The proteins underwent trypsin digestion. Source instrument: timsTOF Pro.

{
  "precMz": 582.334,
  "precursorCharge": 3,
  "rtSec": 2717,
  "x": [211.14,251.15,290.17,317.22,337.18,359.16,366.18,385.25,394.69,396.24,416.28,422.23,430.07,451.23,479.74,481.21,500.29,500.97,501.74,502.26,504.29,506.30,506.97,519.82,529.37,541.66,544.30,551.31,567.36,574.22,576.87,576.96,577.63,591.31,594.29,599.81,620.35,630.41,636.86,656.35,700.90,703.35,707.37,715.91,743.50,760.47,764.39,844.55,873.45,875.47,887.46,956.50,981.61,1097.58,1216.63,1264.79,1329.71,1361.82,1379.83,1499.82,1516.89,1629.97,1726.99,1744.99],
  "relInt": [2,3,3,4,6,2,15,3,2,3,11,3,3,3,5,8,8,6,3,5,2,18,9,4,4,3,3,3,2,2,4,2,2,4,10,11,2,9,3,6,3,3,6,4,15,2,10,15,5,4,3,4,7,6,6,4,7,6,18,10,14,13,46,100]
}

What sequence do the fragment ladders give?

With a charge of 3+, the precursor at m/z 582.334 amounts to 1743.980 Da as a neutral molecule.

Start at 19.018 (water plus a proton) and follow the y series from the C-terminus:
y(n) 317.22: +298.20 = residues not identified by this step
y(n) 416.28: +99.06 = V
y(n) 529.37: +113.09 = L/I
y(n) 630.41: +101.04 = T
y(n) 743.50: +113.09 = L/I
y(n) 844.55: +101.05 = T
y(n) 981.61: +137.06 = H
y(n) 1264.79: +283.18 = residues not identified by this step
y(n) 1379.83: +115.04 = D
y(n) 1516.89: +137.06 = H
y(n) 1629.97: +113.08 = L/I
Subtracting the last y ion from MH+: 115.02 = D

b ladder (N-terminus first), start = proton (1.007):
b(n) 366.18: +365.17 = residues not identified by this step
b(n) 481.21: +115.03 = D
b(n) 594.29: +113.08 = L/I
b(n) 707.37: +113.08 = L/I
b(n) 764.39: +57.02 = G
b(n) 1216.63: +452.24 = residues not identified by this step
b(n) 1329.71: +113.08 = L/I
b(n) 1499.82: +170.11 = possibly A + V, or G + L/I (order not shown)
Mass difference, last b ion to MH+ minus H2O: 227.16 = possibly A + R, or K + V (order not shown)

b 1499.82 plus y 317.22 differs from the neutral mass plus two protons by 71.05 = A

Combined: DLHDLLGHTLTLVA[227.16 Da]. These steps give only the mass of each gap. I and L are not distinguished.

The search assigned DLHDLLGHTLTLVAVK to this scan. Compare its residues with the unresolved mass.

The gap of 227.16 is VK, calculated 227.163.
Calculated mass 1743.988 Da; observed 1743.980 Da.

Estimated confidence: firm, 99%
Peak assignments: 251.15 is int LH | 317.22 is y_3 | 366.18 is b_3 | 385.25 is int TLVA | 416.28 is y_4 | 451.23 is b_8 2+ | 481.21 is b_4 | 501.74 is b_9 2+ | 519.82 is y_10 2+ | 529.37 is y_5 | 567.36 is y_11-H2O 2+ | 594.29 is b_5 | 599.81 is b_11-H2O 2+ | 630.41 is y_6 | 656.35 is b_12-H2O 2+ | 707.37 is b_6 | 743.50 is y_7 | 764.39 is b_7 | 844.55 is y_8 | 981.61 is y_9 | 1097.58 is b_10-H2O | 1216.63 is b_11 | 1264.79 is y_12 | 1329.71 is b_12 | 1361.82 is y_13-H2O | 1379.83 is y_13 | 1499.82 is b_14 | 1516.89 is y_14 | 1629.97 is y_15 | 1744.99 is p